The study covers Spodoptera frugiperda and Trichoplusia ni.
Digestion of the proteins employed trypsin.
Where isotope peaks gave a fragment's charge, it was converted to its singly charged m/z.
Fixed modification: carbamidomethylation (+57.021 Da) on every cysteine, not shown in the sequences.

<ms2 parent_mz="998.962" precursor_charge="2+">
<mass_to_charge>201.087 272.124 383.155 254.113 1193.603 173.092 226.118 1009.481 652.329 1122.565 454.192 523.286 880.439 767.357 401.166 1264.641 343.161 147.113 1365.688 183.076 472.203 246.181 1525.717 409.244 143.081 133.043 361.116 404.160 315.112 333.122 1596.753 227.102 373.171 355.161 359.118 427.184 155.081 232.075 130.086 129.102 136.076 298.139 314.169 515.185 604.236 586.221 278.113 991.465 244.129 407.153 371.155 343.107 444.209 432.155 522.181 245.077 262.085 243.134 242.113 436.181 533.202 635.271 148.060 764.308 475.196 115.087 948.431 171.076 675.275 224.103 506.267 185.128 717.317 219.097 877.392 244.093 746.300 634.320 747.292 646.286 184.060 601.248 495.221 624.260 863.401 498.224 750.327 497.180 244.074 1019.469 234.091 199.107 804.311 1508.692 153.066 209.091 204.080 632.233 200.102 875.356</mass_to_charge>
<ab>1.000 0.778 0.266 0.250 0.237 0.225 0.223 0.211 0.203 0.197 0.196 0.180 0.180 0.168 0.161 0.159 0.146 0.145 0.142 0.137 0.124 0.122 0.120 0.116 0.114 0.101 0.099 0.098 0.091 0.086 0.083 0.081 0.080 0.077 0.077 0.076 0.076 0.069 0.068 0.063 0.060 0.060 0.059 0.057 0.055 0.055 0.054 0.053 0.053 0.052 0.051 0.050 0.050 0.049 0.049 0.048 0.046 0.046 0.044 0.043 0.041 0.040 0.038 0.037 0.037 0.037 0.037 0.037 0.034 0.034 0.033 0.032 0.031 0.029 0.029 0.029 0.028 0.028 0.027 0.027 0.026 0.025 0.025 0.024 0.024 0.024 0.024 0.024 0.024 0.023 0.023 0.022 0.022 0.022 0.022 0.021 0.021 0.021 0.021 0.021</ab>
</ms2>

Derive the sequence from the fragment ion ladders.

The precursor has m/z 998.962 and charge 2+, which gives a neutral mass of 1995.909 Da.

y series | from C-terminus | start H2O + H+ (19.018):
y1 147.113: +128.095 = K
y2 246.181: +99.068 = V
y3 409.244: +163.063 = Y
y4 523.286: +114.042 = N
y5 652.329: +129.043 = E
y6 767.357: +115.028 = D
y7 880.439: +113.082 = L/I
y8 1009.481: +129.042 = E
y9 1122.565: +113.084 = L/I
y10 1193.603: +71.038 = A
y11 1264.641: +71.038 = A
y12 1365.688: +101.047 = T
y13 1525.717: +160.029 = C(+57.02)
y14 1596.753: +71.036 = A
Interval from the last y ion to the full peptide (MH+): 400.16 = an unread stretch

From a start of one proton (1.007), the b ions read from the N-terminal end:
b2 201.087: +200.080 = perhaps A + E (order unknown)
b3 272.124: +71.037 = A
b4 401.166: +129.042 = E
b5 472.203: +71.037 = A
b6 632.233: +160.030 = C(+57.02)
b8 804.311: +172.078 = perhaps A + T (order unknown)
b9 875.356: +71.045 = A

So far the sequence reads [gap 200.080]AEACTAALELDENYVK, with masses in place of the unread parts. Mass does not tell L from I, so L stands for either.

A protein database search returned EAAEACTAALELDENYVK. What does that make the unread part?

- EA: calculated 200.080, observed 200.080
Calculated mass 1995.910 Da; observed 1995.909 Da.

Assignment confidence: 99%
Assignments: {"internal AA-28": 115.087, "y1-18": 129.102, "y1-17": 130.086, "imm. C(cam)": 133.043, "imm. Y": 136.076, "internal AA": 143.081, "y1": 147.113, "a2": 173.092, "b2-18": 183.076, "internal AL": 185.128, "b2": 201.087, "internal AC-28": 204.080, "internal AC": 232.075, "internal CT-28": 234.091, "internal LE": 243.134, "internal CT-18": 244.074, "internal EN": 244.093, "a3": 244.129, "internal DE": 245.077, "y2": 246.181, "b3-18": 254.113, "internal CT": 262.085, "b3": 272.124, "internal NY": 278.113, "internal ALE": 314.169, "internal ACT-18": 315.112, "internal ACT": 333.122, "internal EAC-18": 343.107, "internal AAEA": 343.161, "internal DEN": 359.118, "internal EAC": 361.116, "a4": 373.171, "b4-18": 383.155, "b4": 401.166, "internal ACTA": 404.160, "internal ENY": 407.153, "y3": 409.244, "internal AEAC": 432.155, "a5": 444.209, "b5-18": 454.192, "b5": 472.203, "internal DENY": 522.181, "y4": 523.286, "a6": 604.236, "b6": 632.233, "y5-18": 634.320, "y5": 652.329, "y6-17": 750.327, "y6": 767.357, "b8": 804.311, "y15(2+)": 863.401, "b9": 875.356, "y7": 880.439, "y8-18": 991.465, "y8": 1009.481, "y9": 1122.565, "y10": 1193.603, "y11": 1264.641, "y12": 1365.688, "y13-17": 1508.692, "y13": 1525.717, "y14": 1596.753}